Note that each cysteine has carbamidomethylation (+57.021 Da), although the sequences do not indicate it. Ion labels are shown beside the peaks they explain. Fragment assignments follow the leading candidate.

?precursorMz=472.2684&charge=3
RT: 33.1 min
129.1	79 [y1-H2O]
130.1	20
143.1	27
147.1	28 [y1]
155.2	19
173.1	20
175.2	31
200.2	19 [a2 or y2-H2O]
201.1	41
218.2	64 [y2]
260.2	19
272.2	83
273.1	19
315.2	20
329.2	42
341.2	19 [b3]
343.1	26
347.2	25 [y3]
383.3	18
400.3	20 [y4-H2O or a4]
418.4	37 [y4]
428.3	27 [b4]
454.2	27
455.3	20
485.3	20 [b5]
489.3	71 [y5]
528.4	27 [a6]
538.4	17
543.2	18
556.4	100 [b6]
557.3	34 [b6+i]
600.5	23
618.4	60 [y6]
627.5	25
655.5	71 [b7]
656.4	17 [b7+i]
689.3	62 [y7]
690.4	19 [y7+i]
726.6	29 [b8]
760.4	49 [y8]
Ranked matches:
1) KVLSGAVAAEAAEAK (prob. 99%)
Chemical formula: C61H107N17O21
Calculated monoisotopic mass: 1413.7827 Da
Intensity explained: 63%
Backbone bonds with an ion: 12 of 14
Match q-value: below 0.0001
Source protein: Spliceosome associated factor 3, U4/U6 recycling protein (Sart3, Q9JLI8)
Species: Mus musculus
Observed mass: 1413.783 Da
Residues the ladder does not order: K1-L3

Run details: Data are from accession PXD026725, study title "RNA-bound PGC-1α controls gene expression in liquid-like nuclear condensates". Sample source (organism): Mus musculus. Digestion protease: trypsin. The fragment scans are low resolution (about ±0.5 m/z).